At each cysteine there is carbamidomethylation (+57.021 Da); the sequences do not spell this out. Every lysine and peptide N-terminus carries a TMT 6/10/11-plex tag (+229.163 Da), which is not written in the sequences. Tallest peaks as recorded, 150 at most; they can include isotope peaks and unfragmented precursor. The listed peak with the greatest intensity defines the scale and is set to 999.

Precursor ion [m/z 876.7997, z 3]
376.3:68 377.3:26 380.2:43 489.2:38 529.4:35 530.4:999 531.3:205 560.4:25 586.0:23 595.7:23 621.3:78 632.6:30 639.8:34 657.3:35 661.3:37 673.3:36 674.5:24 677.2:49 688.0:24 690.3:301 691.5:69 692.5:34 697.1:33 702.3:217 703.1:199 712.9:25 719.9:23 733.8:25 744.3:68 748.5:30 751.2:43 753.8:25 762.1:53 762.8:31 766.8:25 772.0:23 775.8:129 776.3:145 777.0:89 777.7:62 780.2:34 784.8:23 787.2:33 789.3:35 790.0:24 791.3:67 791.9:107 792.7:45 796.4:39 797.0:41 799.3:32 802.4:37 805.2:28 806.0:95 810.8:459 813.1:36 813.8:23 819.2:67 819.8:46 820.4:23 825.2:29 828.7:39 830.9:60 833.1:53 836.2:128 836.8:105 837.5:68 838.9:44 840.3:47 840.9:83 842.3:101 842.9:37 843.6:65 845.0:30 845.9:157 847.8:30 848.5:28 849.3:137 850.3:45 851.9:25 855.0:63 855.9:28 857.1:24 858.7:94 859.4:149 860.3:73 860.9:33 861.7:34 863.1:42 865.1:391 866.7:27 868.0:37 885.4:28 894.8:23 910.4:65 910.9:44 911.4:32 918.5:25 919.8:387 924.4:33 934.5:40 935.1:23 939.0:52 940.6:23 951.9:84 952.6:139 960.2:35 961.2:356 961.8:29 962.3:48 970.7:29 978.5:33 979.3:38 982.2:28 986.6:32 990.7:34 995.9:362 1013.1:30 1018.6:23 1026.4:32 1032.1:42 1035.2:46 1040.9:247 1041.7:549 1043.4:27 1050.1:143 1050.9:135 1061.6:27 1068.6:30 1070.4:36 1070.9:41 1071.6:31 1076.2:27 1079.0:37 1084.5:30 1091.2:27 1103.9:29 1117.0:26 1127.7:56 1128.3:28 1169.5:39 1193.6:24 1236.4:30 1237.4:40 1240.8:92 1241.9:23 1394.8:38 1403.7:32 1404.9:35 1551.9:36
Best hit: LQWSPTNLAYFSLSTCPGK (0.99)
Formula: C115[13C]8H188N26[15N]2O33S
Theoretical neutral mass: 2627.3823 Da
Backbone bonds with an ion: 8 of 18
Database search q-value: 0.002
Organism: Mus musculus
Observed mass: 2627.377 Da
Order not fixed by the main ion series: L1-W3, S4-A9, S12-S14, P17-G18
Peak identities: 376.3: y1, 530.4: y3, 531.3: y3 isotope, 657.3: b3, 690.3: y4, 691.5: y4 isotope, 702.3: b10++, 776.3: b11++, 810.8: b12-H2O++, 919.8: b14++, 961.2: b15-H2O++, 1040.9: b16-H2O++, 1050.1: b16++, 1240.8: b9, 1241.9: b9 isotope, 1403.7: b10, 1404.9: b10 isotope

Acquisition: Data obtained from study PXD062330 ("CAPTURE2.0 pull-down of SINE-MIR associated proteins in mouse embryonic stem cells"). Species sampled: Mus musculus. Recorded for this sample: strain: embryonic stem cells; material: cells; extract: CAPTURE2.0 biotin pull-down (biotinylated dCas9 with MIR-targeting sgRNAs). Proteolysis: trypsin. The instrument in this experiment was Orbitrap Eclipse; ions were fragmented by CID. The fragment scans are low resolution (about ±0.5 m/z).